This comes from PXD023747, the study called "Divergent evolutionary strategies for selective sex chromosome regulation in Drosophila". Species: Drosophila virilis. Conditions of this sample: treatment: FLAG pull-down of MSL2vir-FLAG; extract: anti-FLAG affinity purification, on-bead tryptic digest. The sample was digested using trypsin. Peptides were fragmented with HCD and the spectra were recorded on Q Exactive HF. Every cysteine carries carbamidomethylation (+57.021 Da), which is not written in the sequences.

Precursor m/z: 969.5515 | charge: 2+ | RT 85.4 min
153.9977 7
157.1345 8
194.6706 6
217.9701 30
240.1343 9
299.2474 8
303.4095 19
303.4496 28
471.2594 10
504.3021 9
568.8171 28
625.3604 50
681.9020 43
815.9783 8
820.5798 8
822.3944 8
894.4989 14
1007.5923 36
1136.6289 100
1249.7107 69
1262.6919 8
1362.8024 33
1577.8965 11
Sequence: (-17.03)-QAVITRELIEIISGAAALS (90%)
Modifications: cyclisation to pyroglutamate on the N-terminus; Molecular formula: C86H148N22O28; Precursor mass error: +2.6 ppm; Intensity explained: 73%; Protein: ATP synthase subunit gamma (Dvir\GJ10518, B4M5T2); Location: 279-297; Organism: Drosophila virilis; Measured neutral mass: 1937.088 Da; Residues whose order the peaks leave open: Q1-L8, S13-A15, A16-S19
Assigned peaks:
m/z 471.2594: y6-18
m/z 504.3021: b9^2
m/z 568.8171: b10^2
m/z 625.3604: b11^2
m/z 681.9020: b12^2
m/z 894.4989: b8
m/z 1007.5923: b9
m/z 1136.6289: b10
m/z 1249.7107: b11
m/z 1362.8024: b12
m/z 1577.8965: b15